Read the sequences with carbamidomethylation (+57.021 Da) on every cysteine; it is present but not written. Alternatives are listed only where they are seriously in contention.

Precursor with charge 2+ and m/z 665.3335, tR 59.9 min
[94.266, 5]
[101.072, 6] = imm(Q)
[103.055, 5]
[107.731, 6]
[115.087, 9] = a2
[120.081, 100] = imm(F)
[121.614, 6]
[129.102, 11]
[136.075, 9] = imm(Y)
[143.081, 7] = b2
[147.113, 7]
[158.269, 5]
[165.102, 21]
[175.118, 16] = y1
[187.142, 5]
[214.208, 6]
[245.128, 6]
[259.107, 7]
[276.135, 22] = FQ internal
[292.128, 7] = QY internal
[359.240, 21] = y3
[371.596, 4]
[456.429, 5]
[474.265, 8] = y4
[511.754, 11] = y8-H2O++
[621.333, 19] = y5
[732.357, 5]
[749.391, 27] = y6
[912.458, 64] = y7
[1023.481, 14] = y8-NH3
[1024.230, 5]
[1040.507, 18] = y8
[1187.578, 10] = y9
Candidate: AAFQYQFDALR (99%)
Chemical formula: C62H88N16O17; Precursor mass error: +0.8 ppm; Share of listed intensity explained: 77%; Bonds covered: 8 of 10; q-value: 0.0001; From protein: Sphingolipid long chain base-responsive protein PIL1 (ASPBRDRAFT_673367, A0A1L9UMG1); Protein positions: 198-208; Species: Aspergillus brasiliensis; Observed mass: 1328.652 Da

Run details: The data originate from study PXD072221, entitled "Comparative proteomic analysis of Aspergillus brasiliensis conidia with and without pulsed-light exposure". Organism: Aspergillus brasiliensis CBS 101740. Recorded for this sample: strain: CBS 101740; material: conidia; treatment: pulsed light; dose: 1.24 J/cm2. The digesting enzyme was trypsin. Recorded on Q Exactive HF.